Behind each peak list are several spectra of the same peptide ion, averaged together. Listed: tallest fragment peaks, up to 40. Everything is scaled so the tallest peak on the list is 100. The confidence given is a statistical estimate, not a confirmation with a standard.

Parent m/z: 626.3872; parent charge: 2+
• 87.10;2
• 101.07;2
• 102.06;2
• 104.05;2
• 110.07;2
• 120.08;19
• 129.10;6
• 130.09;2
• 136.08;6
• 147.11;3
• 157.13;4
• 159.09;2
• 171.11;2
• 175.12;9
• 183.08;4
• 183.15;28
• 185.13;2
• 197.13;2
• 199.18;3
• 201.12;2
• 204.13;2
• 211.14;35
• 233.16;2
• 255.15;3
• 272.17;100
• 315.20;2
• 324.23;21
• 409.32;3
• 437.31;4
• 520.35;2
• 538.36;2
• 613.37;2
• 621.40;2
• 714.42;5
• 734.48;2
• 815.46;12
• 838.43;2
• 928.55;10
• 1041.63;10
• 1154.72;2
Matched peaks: {"y1": 175.12, "a2": 183.15, "b2": 211.14, "y2-NH3": 255.15, "y2": 272.17, "b3": 324.23, "a4": 409.32, "b4": 437.31, "b5-H2O": 520.35, "b5": 538.36, "y5": 613.37, "b6-H2O": 621.40, "y6": 714.42, "b7-H2O": 734.48, "y7": 815.46, "y8": 928.55, "y9": 1041.63, "y10": 1154.72}
Matches:
* PLLLTTLIDPR (prob. 0.99)
Molecular formula: C58H102N14O16 | Monoisotopic mass: 1250.7598 Da | Share of listed intensity explained: 78% | Backbone bonds with an ion: 8 of 10 | Protein: Iron(3+)-hydroxamate-binding protein FhuD (fhuD, P07822) | Protein positions: 176-186

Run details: In terms of species, the sample is from Escherichia coli. Dissociation method: HCD.